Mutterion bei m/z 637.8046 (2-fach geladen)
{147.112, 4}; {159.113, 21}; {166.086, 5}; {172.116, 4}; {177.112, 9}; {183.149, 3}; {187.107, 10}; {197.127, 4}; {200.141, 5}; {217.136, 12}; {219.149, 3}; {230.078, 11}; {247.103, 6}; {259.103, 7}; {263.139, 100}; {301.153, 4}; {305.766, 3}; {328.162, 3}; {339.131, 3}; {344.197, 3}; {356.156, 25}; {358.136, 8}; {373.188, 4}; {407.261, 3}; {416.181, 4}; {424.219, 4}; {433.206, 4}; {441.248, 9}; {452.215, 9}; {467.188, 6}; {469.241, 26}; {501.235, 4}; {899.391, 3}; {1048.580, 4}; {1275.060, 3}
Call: SVNDQPSGNLPF
How sure: 0.99
Alternatives: none
Calculated monoisotopic mass: 1273.5939 Da
Explained intensity: 66%
Backbone bonds with an ion: 6 of 11
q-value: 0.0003
Protein: Splicing factor 3B subunit 1 (SF3B1, O75533)
Protein positions: 455-466
Protein's organism: Homo sapiens
Peptide ends: one end was not made by the enzyme
Peak assignments: y1 at 166.086, y2 at 263.139, b2 at 187.107, b3 at 301.153, b4 at 416.181, b9 at 899.391, a2 at 159.113, int ND at 230.078, int SGN at 259.103, int PSGN at 356.156, int NDQ at 358.136, int PSGNL at 469.241

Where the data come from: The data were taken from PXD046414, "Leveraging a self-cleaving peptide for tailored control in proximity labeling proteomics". The sample analysed here came from Homo sapiens. The proteins had been digested by trypsin. Tandem mass spectra were obtained on Q Exactive HF. Charge deconvolution was applied to those fragments whose charge was readable.